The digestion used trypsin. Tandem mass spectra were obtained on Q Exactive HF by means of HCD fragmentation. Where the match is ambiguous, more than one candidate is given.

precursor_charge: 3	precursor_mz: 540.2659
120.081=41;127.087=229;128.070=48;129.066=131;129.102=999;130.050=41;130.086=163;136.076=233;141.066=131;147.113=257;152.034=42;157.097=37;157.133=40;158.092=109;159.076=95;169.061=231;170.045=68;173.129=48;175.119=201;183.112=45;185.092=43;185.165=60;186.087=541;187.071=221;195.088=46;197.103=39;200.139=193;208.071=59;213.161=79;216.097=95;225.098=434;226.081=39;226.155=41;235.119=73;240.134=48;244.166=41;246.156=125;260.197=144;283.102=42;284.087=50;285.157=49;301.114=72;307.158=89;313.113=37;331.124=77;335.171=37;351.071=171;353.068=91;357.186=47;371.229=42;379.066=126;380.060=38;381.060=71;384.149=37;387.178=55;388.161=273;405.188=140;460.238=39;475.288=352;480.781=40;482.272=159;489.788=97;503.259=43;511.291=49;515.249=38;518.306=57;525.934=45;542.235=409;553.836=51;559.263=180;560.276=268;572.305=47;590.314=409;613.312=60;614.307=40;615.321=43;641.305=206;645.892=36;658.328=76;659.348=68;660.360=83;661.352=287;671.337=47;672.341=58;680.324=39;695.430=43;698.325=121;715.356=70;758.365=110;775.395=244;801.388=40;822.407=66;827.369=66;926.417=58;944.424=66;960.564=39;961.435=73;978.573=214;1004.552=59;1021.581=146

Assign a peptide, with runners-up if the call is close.
SHYK[+43.0058]VGENADSQIK, probability 90%

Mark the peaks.
129.102: y1-H2O, 225.098: b2, 590.314: y5, 542.235: b4-NH3, 475.288: y4, 661.352: y6, 388.161: b3, 147.113: y1, 775.395: y7, 136.076: imm Y, 641.305: b5-NH3, 559.263: b4, 130.086: y1-NH3, 260.197: y2, 698.325: b6-NH3, 758.365: y7-NH3, 331.124: int DSQ, 658.328: b5, 301.114: int GEN, 715.356: b6, 944.424: y9-NH3, 827.369: b7-NH3, 572.305: y5-H2O, 283.102: int GEN-H2O, 371.229: y3-NH3, 197.103: a2, 313.113: int DSQ-H2O

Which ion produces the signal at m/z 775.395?
m/z 775.395 is assigned as y7, that is, the last 7 residues (NADSQIK), charge 1+.